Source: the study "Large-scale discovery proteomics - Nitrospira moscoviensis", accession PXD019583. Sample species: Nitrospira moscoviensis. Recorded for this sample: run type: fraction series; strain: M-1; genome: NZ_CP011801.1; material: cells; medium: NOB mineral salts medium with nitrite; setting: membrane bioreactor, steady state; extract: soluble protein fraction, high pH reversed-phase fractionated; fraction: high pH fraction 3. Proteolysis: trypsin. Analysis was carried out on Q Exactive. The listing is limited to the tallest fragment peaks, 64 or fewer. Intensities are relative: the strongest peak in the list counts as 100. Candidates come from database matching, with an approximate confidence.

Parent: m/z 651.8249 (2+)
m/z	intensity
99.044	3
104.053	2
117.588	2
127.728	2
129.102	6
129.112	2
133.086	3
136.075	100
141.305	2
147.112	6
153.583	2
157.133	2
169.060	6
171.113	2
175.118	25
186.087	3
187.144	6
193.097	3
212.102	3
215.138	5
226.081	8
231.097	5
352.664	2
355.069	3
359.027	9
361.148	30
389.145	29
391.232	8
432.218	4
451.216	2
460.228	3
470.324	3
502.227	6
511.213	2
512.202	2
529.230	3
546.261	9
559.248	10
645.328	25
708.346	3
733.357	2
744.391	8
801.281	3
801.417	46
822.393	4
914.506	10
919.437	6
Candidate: AN[-17.0265]GYLGVVNAADR
Estimated confidence: fair
Measured neutral mass: 1301.635 Da
Fragment matches: 175.118 [y1 +R] | 432.218 [y4 +AAD] | 546.261 [y5 +N] | 645.328 [y6 +V] | 744.391 [y7 +V] | 801.417 [y8 +G] | 914.506 [y9 +L] | 169.060 [b2 +AN[-17.0265]] | 226.081 [b3 +G] | 389.145 [b4 +Y] | 502.227 [b5 +L] | 559.248 [b6 +G] | 529.230 [y5-NH3] | 361.148 [a4] | 171.113 [LG internal] | 186.087 [NA internal] | 129.112 [immonium R] | 136.075 [immonium Y]